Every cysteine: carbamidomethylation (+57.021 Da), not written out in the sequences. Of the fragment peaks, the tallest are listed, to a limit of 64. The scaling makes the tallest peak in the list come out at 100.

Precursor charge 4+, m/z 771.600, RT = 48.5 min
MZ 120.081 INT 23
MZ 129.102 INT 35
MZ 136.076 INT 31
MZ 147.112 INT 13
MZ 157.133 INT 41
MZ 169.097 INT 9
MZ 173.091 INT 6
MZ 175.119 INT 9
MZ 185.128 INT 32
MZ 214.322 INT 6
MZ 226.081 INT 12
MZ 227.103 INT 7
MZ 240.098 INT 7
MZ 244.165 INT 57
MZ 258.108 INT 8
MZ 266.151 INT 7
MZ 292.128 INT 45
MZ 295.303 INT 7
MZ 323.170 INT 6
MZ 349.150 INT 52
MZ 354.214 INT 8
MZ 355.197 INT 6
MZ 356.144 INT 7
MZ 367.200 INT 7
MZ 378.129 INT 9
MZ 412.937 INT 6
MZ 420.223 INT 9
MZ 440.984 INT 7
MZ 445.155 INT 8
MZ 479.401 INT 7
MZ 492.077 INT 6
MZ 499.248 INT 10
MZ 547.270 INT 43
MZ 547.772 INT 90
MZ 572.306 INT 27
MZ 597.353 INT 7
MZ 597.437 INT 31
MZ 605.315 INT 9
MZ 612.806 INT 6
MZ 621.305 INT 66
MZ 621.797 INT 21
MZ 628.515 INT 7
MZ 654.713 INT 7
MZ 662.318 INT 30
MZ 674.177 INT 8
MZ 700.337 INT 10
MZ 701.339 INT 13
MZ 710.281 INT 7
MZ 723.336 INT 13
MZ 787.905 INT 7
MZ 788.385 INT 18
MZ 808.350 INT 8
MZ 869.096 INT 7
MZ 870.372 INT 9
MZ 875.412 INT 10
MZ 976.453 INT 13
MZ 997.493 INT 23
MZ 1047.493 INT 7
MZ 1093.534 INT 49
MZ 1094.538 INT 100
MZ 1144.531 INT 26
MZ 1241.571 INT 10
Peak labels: 147.112 -> y1 +K, 244.165 -> y2 +P, 572.306 -> y5 +AEQ, 701.339 -> y6 +E, 788.385 -> y7 +S, 875.412 -> y8 +S, 976.453 -> y9 +T, 1047.493 -> y10 +A, 1144.531 -> y11 +P, 621.305 -> y12^2 +P, 185.128 -> b2 +LA, 1241.571 -> b11, 129.102 -> y1-18, 354.214 -> y3-18, 355.197 -> y3-17, 157.133 -> a2, 240.098 -> AEG-18 internal, 258.108 -> AEG internal, 266.151 -> PPA internal, 356.144 -> PEE internal, 445.155 -> EGEE internal
Sequence: LAEGEEEKPEEQENETPPATSSEAEQPK - good
PTMs: none
Elemental formula: C127H199N33O56
Theoretical neutral mass: 3082.3738 Da
Matched intensity: 35%
Bonds covered: 12 of 27
Protein match: Isoform 2 of Heterochromatin protein 1-binding protein 3 (Hp1bp3, Q3TEA8-2)
Neutral mass: 3082.371 Da
Residues whose order the peaks leave open: L1-A2, E3-E11, Q12-T16, A24-Q26

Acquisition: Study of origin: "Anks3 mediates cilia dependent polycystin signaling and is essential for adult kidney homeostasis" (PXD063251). The biological source of the sample is Mus musculus. Digestion of the proteins employed trypsin. The mass spectrometer used for acquisition was Q Exactive Plus.